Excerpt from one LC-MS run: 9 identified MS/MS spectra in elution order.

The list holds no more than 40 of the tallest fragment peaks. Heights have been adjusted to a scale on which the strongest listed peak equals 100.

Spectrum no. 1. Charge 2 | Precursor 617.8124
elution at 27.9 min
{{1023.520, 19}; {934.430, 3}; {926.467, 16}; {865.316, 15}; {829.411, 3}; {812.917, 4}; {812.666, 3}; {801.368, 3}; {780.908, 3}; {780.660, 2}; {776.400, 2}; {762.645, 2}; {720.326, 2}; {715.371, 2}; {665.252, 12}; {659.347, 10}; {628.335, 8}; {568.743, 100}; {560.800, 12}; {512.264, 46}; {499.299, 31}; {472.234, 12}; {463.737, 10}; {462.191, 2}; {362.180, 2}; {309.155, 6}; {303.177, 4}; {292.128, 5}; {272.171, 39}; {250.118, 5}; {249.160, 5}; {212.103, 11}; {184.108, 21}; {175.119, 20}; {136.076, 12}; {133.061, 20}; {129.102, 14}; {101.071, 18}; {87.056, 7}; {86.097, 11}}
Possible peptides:
* NPPPNTDPNLR [almost certain, 99%]
Peak identities:
{{1023.520, 19} = y(9); {934.430, 3} = ?; {926.467, 16} = y(8); {865.316, 15} = ?; {829.411, 3} = y(7); {812.917, 4} = ?; {812.666, 3} = ?; {801.368, 3} = ?; {780.908, 3} = ?; {780.660, 2} = ?; {776.400, 2} = ?; {762.645, 2} = ?; {720.326, 2} = ?; {715.371, 2} = y(6); {665.252, 12} = ?; {659.347, 10} = ?; {628.335, 8} = ?; {568.743, 100} = ?; {560.800, 12} = ?; {512.264, 46} = y(9)++; {499.299, 31} = y(4); {472.234, 12} = ?; {463.737, 10} = y(8)++; {462.191, 2} = ?; {362.180, 2} = ?; {309.155, 6} = b(3); {303.177, 4} = ?; {292.128, 5} = b(3)-NH3; {272.171, 39} = ?; {250.118, 5} = ?; {249.160, 5} = ?; {212.103, 11} = b(2); {184.108, 21} = a(2); {175.119, 20} = y(1); {136.076, 12} = ?; {133.061, 20} = ?; {129.102, 14} = ?; {101.071, 18} = ?; {87.056, 7} = a(1); {86.097, 11} = imm(L/I)}

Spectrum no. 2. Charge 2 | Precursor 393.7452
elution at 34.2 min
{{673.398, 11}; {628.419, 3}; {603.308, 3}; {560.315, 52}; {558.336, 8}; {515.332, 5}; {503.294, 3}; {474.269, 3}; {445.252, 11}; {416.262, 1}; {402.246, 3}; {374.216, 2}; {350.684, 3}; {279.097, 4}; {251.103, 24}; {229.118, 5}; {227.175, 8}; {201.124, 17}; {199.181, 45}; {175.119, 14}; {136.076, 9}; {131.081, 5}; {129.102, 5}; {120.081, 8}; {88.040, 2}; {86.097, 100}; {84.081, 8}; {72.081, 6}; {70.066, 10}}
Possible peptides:
* LLGSLQR [almost certain, 98%]
Peak identities:
{{673.398, 11} = y(6); {628.419, 3} = ?; {603.308, 3} = ?; {560.315, 52} = y(5); {558.336, 8} = ?; {515.332, 5} = ?; {503.294, 3} = y(4); {474.269, 3} = ?; {445.252, 11} = ?; {416.262, 1} = y(3); {402.246, 3} = ?; {374.216, 2} = ?; {350.684, 3} = ?; {279.097, 4} = ?; {251.103, 24} = ?; {229.118, 5} = ?; {227.175, 8} = b(2); {201.124, 17} = internal-SL; {199.181, 45} = a(2); {175.119, 14} = y(1); {136.076, 9} = ?; {131.081, 5} = ?; {129.102, 5} = ?; {120.081, 8} = ?; {88.040, 2} = ?; {86.097, 100} = imm(L/I); {84.081, 8} = ?; {72.081, 6} = ?; {70.066, 10} = ?}

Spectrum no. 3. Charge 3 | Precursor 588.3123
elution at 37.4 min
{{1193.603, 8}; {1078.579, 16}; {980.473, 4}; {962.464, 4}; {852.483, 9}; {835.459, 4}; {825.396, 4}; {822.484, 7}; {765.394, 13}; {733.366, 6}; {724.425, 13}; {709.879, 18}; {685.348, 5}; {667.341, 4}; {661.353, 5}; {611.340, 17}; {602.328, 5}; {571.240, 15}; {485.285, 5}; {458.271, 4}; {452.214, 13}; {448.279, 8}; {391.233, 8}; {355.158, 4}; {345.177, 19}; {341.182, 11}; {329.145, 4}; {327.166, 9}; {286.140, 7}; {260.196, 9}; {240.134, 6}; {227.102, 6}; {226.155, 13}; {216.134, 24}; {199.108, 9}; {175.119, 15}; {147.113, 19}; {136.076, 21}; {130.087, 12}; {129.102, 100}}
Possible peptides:
* SKEPKDPEQLYSTLK [almost certain, 99%]
Peak identities:
{{1193.603, 8} = y(10); {1078.579, 16} = y(9); {980.473, 4} = ?; {962.464, 4} = ?; {852.483, 9} = y(7); {835.459, 4} = y(7)-NH3; {825.396, 4} = ?; {822.484, 7} = ?; {765.394, 13} = y(13)-H2O++; {733.366, 6} = ?; {724.425, 13} = y(6); {709.879, 18} = y(12)++; {685.348, 5} = b(6); {667.341, 4} = b(6)-H2O; {661.353, 5} = y(11)++; {611.340, 17} = y(5); {602.328, 5} = ?; {571.240, 15} = ?; {485.285, 5} = ?; {458.271, 4} = ?; {452.214, 13} = ?; {448.279, 8} = y(4); {391.233, 8} = ?; {355.158, 4} = ?; {345.177, 19} = b(3); {341.182, 11} = internal-PKD; {329.145, 4} = ?; {327.166, 9} = b(3)-H2O; {286.140, 7} = ?; {260.196, 9} = y(2); {240.134, 6} = ?; {227.102, 6} = internal-EP; {226.155, 13} = internal-PK; {216.134, 24} = b(2); {199.108, 9} = b(2)-NH3; {175.119, 15} = ?; {147.113, 19} = y(1); {136.076, 21} = imm(Y); {130.087, 12} = y(1)-NH3; {129.102, 100} = y(1)-H2O}

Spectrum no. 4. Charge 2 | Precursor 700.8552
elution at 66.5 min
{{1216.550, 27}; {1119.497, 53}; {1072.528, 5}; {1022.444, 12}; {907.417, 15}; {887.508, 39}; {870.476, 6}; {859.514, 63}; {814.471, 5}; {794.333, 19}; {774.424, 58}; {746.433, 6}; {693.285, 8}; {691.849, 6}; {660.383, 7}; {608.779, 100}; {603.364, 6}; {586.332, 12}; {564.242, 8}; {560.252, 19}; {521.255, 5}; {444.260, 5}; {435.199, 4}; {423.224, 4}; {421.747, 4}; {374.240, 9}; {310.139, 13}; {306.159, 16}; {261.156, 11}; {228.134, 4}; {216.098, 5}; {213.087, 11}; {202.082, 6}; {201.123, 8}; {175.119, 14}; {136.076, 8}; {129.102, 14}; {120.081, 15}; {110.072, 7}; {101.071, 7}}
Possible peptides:
* QSISDSFYVLGGK [highly likely, 90%]
Peak identities:
{{1216.550, 27} = ?; {1119.497, 53} = ?; {1072.528, 5} = y(10); {1022.444, 12} = ?; {907.417, 15} = ?; {887.508, 39} = ?; {870.476, 6} = y(8); {859.514, 63} = ?; {814.471, 5} = ?; {794.333, 19} = ?; {774.424, 58} = ?; {746.433, 6} = ?; {693.285, 8} = ?; {691.849, 6} = p-H2O++; {660.383, 7} = ?; {608.779, 100} = ?; {603.364, 6} = ?; {586.332, 12} = ?; {564.242, 8} = ?; {560.252, 19} = ?; {521.255, 5} = ?; {444.260, 5} = ?; {435.199, 4} = ?; {423.224, 4} = ?; {421.747, 4} = ?; {374.240, 9} = y(4); {310.139, 13} = ?; {306.159, 16} = ?; {261.156, 11} = y(3); {228.134, 4} = ?; {216.098, 5} = b(2); {213.087, 11} = ?; {202.082, 6} = ?; {201.123, 8} = ?; {175.119, 14} = ?; {136.076, 8} = imm(Y); {129.102, 14} = y(1)-H2O; {120.081, 15} = imm(F); {110.072, 7} = ?; {101.071, 7} = a(1)}
Another precursor seems to contribute: SRLFVGNLPPDITEEEMR [z=3] - y(1) 175.119, y(2) 306.159, y(4) 564.242, b(5) 603.364, b(6) 660.383, y(5) 693.285, b(7) 774.424, y(6) 794.333, b(8) 887.508, y(7) 907.417, y(8) 1022.444, y(9) 1119.497, y(10) 1216.550

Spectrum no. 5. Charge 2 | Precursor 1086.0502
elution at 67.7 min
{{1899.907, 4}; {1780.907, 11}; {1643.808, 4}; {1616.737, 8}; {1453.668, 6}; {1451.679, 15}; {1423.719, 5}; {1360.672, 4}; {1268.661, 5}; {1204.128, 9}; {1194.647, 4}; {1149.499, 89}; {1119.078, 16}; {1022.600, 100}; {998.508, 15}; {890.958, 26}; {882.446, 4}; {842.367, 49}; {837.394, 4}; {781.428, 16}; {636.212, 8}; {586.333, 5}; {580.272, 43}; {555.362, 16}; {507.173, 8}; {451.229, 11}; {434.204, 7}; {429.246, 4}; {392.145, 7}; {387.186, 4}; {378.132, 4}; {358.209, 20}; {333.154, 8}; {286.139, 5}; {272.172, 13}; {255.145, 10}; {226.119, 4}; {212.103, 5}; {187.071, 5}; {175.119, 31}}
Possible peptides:
* TFTMEGGPRGDPQLEGLIPR [highly likely, 90%]
Peak identities:
{{1899.907, 4} = ?; {1780.907, 11} = ?; {1643.808, 4} = ?; {1616.737, 8} = b(15); {1453.668, 6} = ?; {1451.679, 15} = ?; {1423.719, 5} = ?; {1360.672, 4} = ?; {1268.661, 5} = ?; {1204.128, 9} = ?; {1194.647, 4} = y(11); {1149.499, 89} = b(11); {1119.078, 16} = ?; {1022.600, 100} = y(9); {998.508, 15} = ?; {890.958, 26} = ?; {882.446, 4} = ?; {842.367, 49} = ?; {837.394, 4} = ?; {781.428, 16} = y(15)++; {636.212, 8} = ?; {586.333, 5} = ?; {580.272, 43} = ?; {555.362, 16} = y(5); {507.173, 8} = ?; {451.229, 11} = ?; {434.204, 7} = ?; {429.246, 4} = ?; {392.145, 7} = ?; {387.186, 4} = ?; {378.132, 4} = ?; {358.209, 20} = ?; {333.154, 8} = ?; {286.139, 5} = ?; {272.172, 13} = y(2); {255.145, 10} = y(2)-NH3; {226.119, 4} = internal-PQ; {212.103, 5} = internal-GGP; {187.071, 5} = internal-EG; {175.119, 31} = y(1)}

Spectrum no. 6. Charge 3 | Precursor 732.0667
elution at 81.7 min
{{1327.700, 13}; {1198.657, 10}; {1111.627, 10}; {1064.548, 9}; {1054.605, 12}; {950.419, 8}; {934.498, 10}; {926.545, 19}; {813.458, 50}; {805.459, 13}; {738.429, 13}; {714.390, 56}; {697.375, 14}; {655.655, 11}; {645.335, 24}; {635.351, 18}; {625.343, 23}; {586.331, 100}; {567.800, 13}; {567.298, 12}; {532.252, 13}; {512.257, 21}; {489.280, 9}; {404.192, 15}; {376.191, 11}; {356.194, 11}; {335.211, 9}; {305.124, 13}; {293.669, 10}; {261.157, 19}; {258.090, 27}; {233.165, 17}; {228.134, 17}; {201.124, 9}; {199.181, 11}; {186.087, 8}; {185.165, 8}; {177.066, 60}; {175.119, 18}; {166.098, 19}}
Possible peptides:
* FLDLSLHDTVTTLILGGHNK [highly likely, 90%]
Peak identities:
{{1327.700, 13} = ?; {1198.657, 10} = ?; {1111.627, 10} = ?; {1064.548, 9} = ?; {1054.605, 12} = ?; {950.419, 8} = ?; {934.498, 10} = ?; {926.545, 19} = ?; {813.458, 50} = ?; {805.459, 13} = ?; {738.429, 13} = y(7); {714.390, 56} = ?; {697.375, 14} = ?; {655.655, 11} = ?; {645.335, 24} = ?; {635.351, 18} = ?; {625.343, 23} = y(6); {586.331, 100} = ?; {567.800, 13} = ?; {567.298, 12} = ?; {532.252, 13} = ?; {512.257, 21} = y(5); {489.280, 9} = b(4); {404.192, 15} = ?; {376.191, 11} = b(3); {356.194, 11} = ?; {335.211, 9} = ?; {305.124, 13} = ?; {293.669, 10} = ?; {261.157, 19} = b(2); {258.090, 27} = ?; {233.165, 17} = a(2); {228.134, 17} = ?; {201.124, 9} = ?; {199.181, 11} = ?; {186.087, 8} = ?; {185.165, 8} = ?; {177.066, 60} = ?; {175.119, 18} = ?; {166.098, 19} = ?}

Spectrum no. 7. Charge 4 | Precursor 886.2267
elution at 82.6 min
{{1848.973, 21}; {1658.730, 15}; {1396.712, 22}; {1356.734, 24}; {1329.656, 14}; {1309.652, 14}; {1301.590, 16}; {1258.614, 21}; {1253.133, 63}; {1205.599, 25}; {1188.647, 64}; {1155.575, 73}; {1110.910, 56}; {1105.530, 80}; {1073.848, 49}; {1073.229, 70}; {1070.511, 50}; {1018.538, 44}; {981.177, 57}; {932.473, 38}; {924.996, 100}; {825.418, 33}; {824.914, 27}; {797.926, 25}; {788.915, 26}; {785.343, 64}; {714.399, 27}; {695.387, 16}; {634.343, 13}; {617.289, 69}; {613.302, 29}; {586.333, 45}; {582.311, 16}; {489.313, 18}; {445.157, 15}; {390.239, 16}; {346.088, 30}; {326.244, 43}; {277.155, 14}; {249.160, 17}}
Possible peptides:
* VLLYLMSPRDPAHTVPELIELLQKGDGNAHSK [highly likely, 90%]
Peak identities:
{{1848.973, 21} = y(17); {1658.730, 15} = ?; {1396.712, 22} = y(13); {1356.734, 24} = b(12); {1329.656, 14} = ?; {1309.652, 14} = ?; {1301.590, 16} = ?; {1258.614, 21} = ?; {1253.133, 63} = ?; {1205.599, 25} = ?; {1188.647, 64} = b(10); {1155.575, 73} = ?; {1110.910, 56} = ?; {1105.530, 80} = ?; {1073.848, 49} = ?; {1073.229, 70} = ?; {1070.511, 50} = ?; {1018.538, 44} = y(28)+++; {981.177, 57} = ?; {932.473, 38} = ?; {924.996, 100} = y(17)++; {825.418, 33} = ?; {824.914, 27} = ?; {797.926, 25} = b(14)++; {788.915, 26} = b(14)-H2O++; {785.343, 64} = y(8); {714.399, 27} = ?; {695.387, 16} = ?; {634.343, 13} = y(12)++; {617.289, 69} = ?; {613.302, 29} = y(6); {586.333, 45} = ?; {582.311, 16} = internal-PELIE; {489.313, 18} = b(4); {445.157, 15} = ?; {390.239, 16} = internal-LLY; {346.088, 30} = ?; {326.244, 43} = b(3); {277.155, 14} = ?; {249.160, 17} = ?}

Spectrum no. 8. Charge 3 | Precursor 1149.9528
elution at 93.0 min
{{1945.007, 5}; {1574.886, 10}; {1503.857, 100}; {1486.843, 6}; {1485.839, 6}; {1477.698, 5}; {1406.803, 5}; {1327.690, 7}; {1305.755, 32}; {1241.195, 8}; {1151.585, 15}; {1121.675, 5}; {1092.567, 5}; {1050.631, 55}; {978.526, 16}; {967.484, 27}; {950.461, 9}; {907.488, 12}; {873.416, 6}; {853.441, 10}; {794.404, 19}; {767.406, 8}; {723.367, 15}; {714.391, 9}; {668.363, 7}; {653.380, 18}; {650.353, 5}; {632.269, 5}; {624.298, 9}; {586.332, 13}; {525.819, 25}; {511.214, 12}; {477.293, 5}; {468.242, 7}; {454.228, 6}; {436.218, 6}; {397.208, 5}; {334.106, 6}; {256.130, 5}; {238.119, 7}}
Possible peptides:
* AEPVASLNANPPNSDLVALAPTPSAPPPTLALVSR [highly likely, 90%]
Peak identities:
{{1945.007, 5} = b(20); {1574.886, 10} = y(16); {1503.857, 100} = y(15); {1486.843, 6} = y(15)-NH3; {1485.839, 6} = y(15)-H2O; {1477.698, 5} = b(15); {1406.803, 5} = y(14); {1327.690, 7} = ?; {1305.755, 32} = y(13); {1241.195, 8} = y(25)++; {1151.585, 15} = ?; {1121.675, 5} = y(11); {1092.567, 5} = ?; {1050.631, 55} = y(10); {978.526, 16} = ?; {967.484, 27} = b(10); {950.461, 9} = b(10)-NH3; {907.488, 12} = ?; {873.416, 6} = ?; {853.441, 10} = b(9); {794.404, 19} = ?; {767.406, 8} = ?; {723.367, 15} = ?; {714.391, 9} = ?; {668.363, 7} = b(7); {653.380, 18} = y(13)++; {650.353, 5} = b(7)-H2O; {632.269, 5} = ?; {624.298, 9} = internal-PPNSDL; {586.332, 13} = ?; {525.819, 25} = y(10)++; {511.214, 12} = internal-PPNSD; {477.293, 5} = y(9)++; {468.242, 7} = b(5); {454.228, 6} = internal-PTPSA; {436.218, 6} = ?; {397.208, 5} = b(4); {334.106, 6} = ?; {256.130, 5} = internal-PSA; {238.119, 7} = internal-PSA-H2O}

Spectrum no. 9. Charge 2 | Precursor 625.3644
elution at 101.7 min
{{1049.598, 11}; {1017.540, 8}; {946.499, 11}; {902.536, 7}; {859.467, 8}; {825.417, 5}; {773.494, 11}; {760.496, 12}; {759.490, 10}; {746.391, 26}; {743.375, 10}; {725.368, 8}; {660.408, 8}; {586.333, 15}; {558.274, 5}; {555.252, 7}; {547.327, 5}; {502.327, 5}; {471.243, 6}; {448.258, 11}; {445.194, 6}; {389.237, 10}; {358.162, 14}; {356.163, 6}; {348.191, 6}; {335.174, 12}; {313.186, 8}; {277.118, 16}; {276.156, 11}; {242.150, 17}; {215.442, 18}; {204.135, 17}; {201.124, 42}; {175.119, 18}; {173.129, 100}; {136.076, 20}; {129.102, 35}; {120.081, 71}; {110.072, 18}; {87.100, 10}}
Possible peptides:
* SLFEILVLMGK [almost certain, 99%]
Peak identities:
{{1049.598, 11} = y(9); {1017.540, 8} = ?; {946.499, 11} = ?; {902.536, 7} = y(8); {859.467, 8} = ?; {825.417, 5} = ?; {773.494, 11} = y(7); {760.496, 12} = ?; {759.490, 10} = ?; {746.391, 26} = ?; {743.375, 10} = ?; {725.368, 8} = ?; {660.408, 8} = y(6); {586.333, 15} = ?; {558.274, 5} = ?; {555.252, 7} = ?; {547.327, 5} = y(5); {502.327, 5} = ?; {471.243, 6} = ?; {448.258, 11} = y(4); {445.194, 6} = ?; {389.237, 10} = ?; {358.162, 14} = ?; {356.163, 6} = ?; {348.191, 6} = b(3); {335.174, 12} = y(3); {313.186, 8} = ?; {277.118, 16} = internal-FE; {276.156, 11} = ?; {242.150, 17} = ?; {215.442, 18} = ?; {204.135, 17} = y(2); {201.124, 42} = b(2); {175.119, 18} = ?; {173.129, 100} = a(2); {136.076, 20} = ?; {129.102, 35} = y(1)-H2O; {120.081, 71} = imm(F); {110.072, 18} = ?; {87.100, 10} = ?}
Another precursor seems to contribute: EMLQALGLASIDELIEK [z=3] - y(2) 276.156, y(3) 389.237, b(7) 743.375, y(6) 746.391, y(9) 1017.540

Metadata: The sample was taken from Mus musculus. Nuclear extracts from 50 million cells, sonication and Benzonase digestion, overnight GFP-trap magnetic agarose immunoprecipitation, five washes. The sample: material: nuclear extract; extract: GFP-trap immunoprecipitate. Digestion: trypsin. Run on Q Exactive HF-X, fragmented with HCD.